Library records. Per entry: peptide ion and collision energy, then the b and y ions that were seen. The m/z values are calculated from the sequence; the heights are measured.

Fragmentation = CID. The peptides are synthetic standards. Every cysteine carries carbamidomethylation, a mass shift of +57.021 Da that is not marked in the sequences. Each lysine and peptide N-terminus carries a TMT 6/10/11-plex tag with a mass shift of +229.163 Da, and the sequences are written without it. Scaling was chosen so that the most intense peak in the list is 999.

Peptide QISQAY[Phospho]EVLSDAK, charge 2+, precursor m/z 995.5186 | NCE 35
358.229; 220 <b1>
376.276; 300 <y1>
431.266; 20 <y6^2+>
447.313; 999 <y2>
471.313; 300 <b2>
495.787; 10 <y7^2+>
558.345; 180 <b3>
562.340; 120 <y3>
617.302; 50 <y8^2+>
649.372; 320 <y4>
686.403; 180 <b4>
757.441; 200 <b5>
760.366; 40 <y11^2+>
762.456; 230 <y5>
816.908; 60 <y12^2+>
861.524; 220 <y6>
1000.470; 30 <b6>
1129.513; 160 <b7>
1228.581; 230 <b8>
1233.597; 100 <y8>
1304.634; 200 <y9>
1341.665; 240 <b9>
1428.697; 40 <b10>
1432.692; 20 <y10>
1519.724; 270 <y11>
1543.724; 400 <b11>
1614.761; 110 <b12>
1632.808; 130 <y12>

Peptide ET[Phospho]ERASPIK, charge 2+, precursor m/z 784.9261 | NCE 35
359.213; 100 <b1>
372.744; 30 <y5^2+>
376.276; 250 <y1>
448.707; 20 <b5^2+>
450.795; 50 <y6^2+>
489.360; 30 <y2>
492.223; 40 <b6^2+>
515.316; 40 <y7^2+>
540.227; 60 <b2>
586.413; 210 <y3>
597.292; 210 <b8^2+>
605.823; 999 <y8^2+>
669.269; 150 <b3>
673.445; 100 <y4>
744.482; 410 <y5>
825.371; 60 <b4>
896.408; 40 <b5>
900.583; 120 <y6>
983.440; 40 <b6>
1029.625; 200 <y7>
1080.492; 10 <b7>
1193.577; 60 <b8>
1210.639; 20 <y8>

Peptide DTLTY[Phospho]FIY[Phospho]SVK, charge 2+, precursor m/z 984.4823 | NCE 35
345.197; 290 <b1>
376.276; 999 <y1>
446.245; 210 <b2>
459.749; 20 <y5^2+>
475.344; 220 <y2>
533.283; 10 <y6^2+>
559.329; 290 <b3>
562.376; 460 <y3>
654.798; 30 <y7^2+>
660.377; 210 <b4>
705.321; 90 <y8^2+>
805.406; 509 <y4>
812.387; 110 <y10^2+>
903.406; 480 <b5>
918.490; 360 <y5>
1050.475; 260 <b6>
1065.558; 679 <y6>
1163.559; 370 <b7>
1308.588; 260 <y7>
1406.588; 310 <b8>
1409.636; 330 <y8>
1493.620; 70 <b9>
1522.720; 210 <y9>
1592.689; 70 <b10>
1623.767; 270 <y10>

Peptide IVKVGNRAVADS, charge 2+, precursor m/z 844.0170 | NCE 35
343.254; 10 <b1>
613.411; 50 <b7^2+>
648.929; 40 <b8^2+>
672.893; 10 <y11^2+>
698.464; 60 <b9^2+>
733.982; 70 <b10^2+>
789.385; 20 <y8>
791.496; 999 <b11^2+>
799.581; 30 <b3>
888.453; 20 <y9>
898.649; 20 <b4>
1245.711; 10 <y10>
1344.780; 20 <y11>

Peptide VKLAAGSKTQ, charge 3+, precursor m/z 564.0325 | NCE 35
248.124; 70 <y2>
329.239; 180 <b1>
343.752; 290 <b2^2+>
346.711; 10 <y4^2+>
400.294; 430 <b3^2+>
410.740; 30 <y6^2+>
435.812; 999 <b4^2+>
446.258; 20 <y7^2+>
471.331; 350 <b5^2+>
499.842; 380 <b6^2+>
502.801; 40 <y8^2+>
543.358; 430 <b7^2+>
605.382; 50 <y3>
681.429; 460 <y9^2+>
686.497; 40 <b2>
692.414; 110 <y4>
721.987; 210 <b8^2+>
749.435; 360 <y5>
772.511; 220 <b9^2+>
799.581; 30 <b3>
820.473; 400 <y6>
870.618; 50 <b4>
891.510; 170 <y7>
941.655; 50 <b5>
998.676; 20 <b6>
1004.594; 60 <y8>
1361.852; 20 <y9>

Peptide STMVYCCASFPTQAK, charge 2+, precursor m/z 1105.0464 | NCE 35
317.202; 10 <b1>
376.276; 140 <y1>
418.250; 80 <b2>
447.313; 90 <y2>
504.290; 40 <y7^2+>
549.290; 260 <b3>
575.371; 50 <y3>
619.824; 10 <y9^2+>
648.359; 320 <b4>
676.419; 40 <y4>
773.472; 999 <y5>
811.422; 240 <b5>
896.425; 70 <y13^2+>
920.540; 230 <y6>
946.949; 10 <y14^2+>
971.453; 140 <b6>
1007.572; 260 <y7>
1078.609; 160 <y8>
1131.483; 140 <b7>
1202.521; 240 <b8>
1238.640; 150 <y9>
1289.553; 230 <b9>
1398.671; 210 <y10>
1436.621; 220 <b10>
1561.734; 260 <y11>
1634.721; 20 <b12>
1660.802; 170 <y12>
1762.780; 30 <b13>
1791.843; 30 <y13>
1833.817; 60 <b14>
1892.891; 20 <y14>

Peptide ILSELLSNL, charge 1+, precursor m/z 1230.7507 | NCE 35
456.338; 30 <b2>
543.370; 30 <b3>
672.413; 90 <b4>
688.388; 30 <y6>
775.420; 40 <y7>
785.497; 290 <b5>
898.581; 260 <b6>
985.613; 220 <b7>
1099.656; 999 <b8>

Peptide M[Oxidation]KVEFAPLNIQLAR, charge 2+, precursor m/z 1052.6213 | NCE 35
359.240; 46 <y3>
377.206; 46 <b1>
414.259; 11 <y7^2+>
462.785; 23 <y8^2+>
487.299; 103 <y4>
600.383; 103 <y5>
714.426; 126 <y6>
734.464; 184 <b2>
752.934; 149 <b9^2+>
809.476; 149 <b10^2+>
827.510; 80 <y7>
833.532; 276 <b3>
864.522; 539 <y13^2+>
873.505; 80 <b11^2+>
924.562; 999 <y8>
962.575; 425 <b4>
965.565; 368 <b13^2+>
995.600; 390 <y9>
1109.643; 287 <b5>
1142.668; 827 <y10>
1180.680; 517 <b6>
1271.711; 551 <y11>
1370.779; 379 <y12>
1390.817; 80 <b8>
1504.860; 80 <b9>
1617.944; 103 <b10>
1728.037; 126 <y13>
1746.002; 34 <b11>
1859.087; 46 <b12>
1930.124; 172 <b13>

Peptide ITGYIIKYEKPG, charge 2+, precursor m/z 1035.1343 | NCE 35
343.254; 20 <b1>
444.302; 20 <b2>
501.323; 20 <b3>
530.350; 40 <y3>
590.361; 10 <y6^2+>
624.410; 20 <b7^2+>
659.393; 20 <y4>
664.387; 70 <b4>
703.445; 10 <y8^2+>
770.463; 60 <b9^2+>
777.471; 100 <b5>
813.487; 20 <y10^2+>
822.456; 60 <y5>
864.011; 50 <y11^2+>
890.555; 60 <b6>
949.092; 999 <b10^2+>
1179.714; 80 <y6>
1247.813; 70 <b7>
1292.798; 60 <y7>
1405.882; 30 <y8>
1410.876; 30 <b8>
1539.919; 100 <b9>
1625.967; 20 <y10>
1727.014; 40 <y11>

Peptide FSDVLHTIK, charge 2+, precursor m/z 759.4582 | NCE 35
376.276; 599 <y1>
377.239; 200 <b1>
464.271; 80 <b2>
470.313; 10 <y6^2+>
489.360; 230 <y2>
515.282; 40 <b7^2+>
527.827; 10 <y7^2+>
571.343; 20 <y8^2+>
571.824; 30 <b8^2+>
579.298; 999 <b3>
590.407; 420 <y3>
678.366; 390 <b4>
727.466; 519 <y4>
791.450; 420 <b5>
840.550; 240 <y5>
928.509; 230 <b6>
939.619; 519 <y6>
1029.557; 100 <b7>
1054.646; 70 <y7>
1141.678; 120 <y8>
1142.641; 180 <b8>